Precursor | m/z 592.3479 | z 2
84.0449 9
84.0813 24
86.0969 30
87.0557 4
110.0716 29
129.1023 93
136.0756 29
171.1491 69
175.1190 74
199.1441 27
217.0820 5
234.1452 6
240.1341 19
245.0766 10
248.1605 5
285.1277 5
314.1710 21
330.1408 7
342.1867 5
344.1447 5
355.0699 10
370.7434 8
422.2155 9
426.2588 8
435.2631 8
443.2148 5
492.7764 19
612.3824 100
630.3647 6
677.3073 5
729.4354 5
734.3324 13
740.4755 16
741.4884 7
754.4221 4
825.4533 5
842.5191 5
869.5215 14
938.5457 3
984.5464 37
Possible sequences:
1) ANRIVAEAIAR: highly likely
PTMs: none | Calculated monoisotopic mass: 1182.6833 Da | Error: -1.7 ppm | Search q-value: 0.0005 | Protein match: Chromodomain-helicase-DNA-binding protein 8 (Chd8, Q09XV5) | Taxon: Mus musculus | Neutral mass: 1182.681 Da
Ions assigned: 175.1190: y(1), 86.0969: L/I immonium, 84.0449: E-H2O immonium, 630.3647: y(6), 342.1867: b(3), 842.5191: y(8), 729.4354: y(7), 825.4533: b(8), 754.4221: b(7), 87.0557: N immonium, 938.5457: b(9)
Another precursor seems to contribute: VVDEKPLNIR (2+, m/z 591.85): 199.1441: b(2), 314.1710: b(3), 443.2148: b(4), 612.3824: y(5), 740.4755: y(6), 869.5215: y(7), 984.5464: y(8)

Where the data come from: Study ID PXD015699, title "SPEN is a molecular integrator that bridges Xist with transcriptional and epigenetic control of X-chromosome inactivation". Source organism: Mus musculus. Sample conditions: material: nuclear extract; extract: GFP-trap immunoprecipitate. The peptides result from digestion with trypsin. The mass spectrometer used was Q Exactive HF-X, with HCD as the fragmentation method.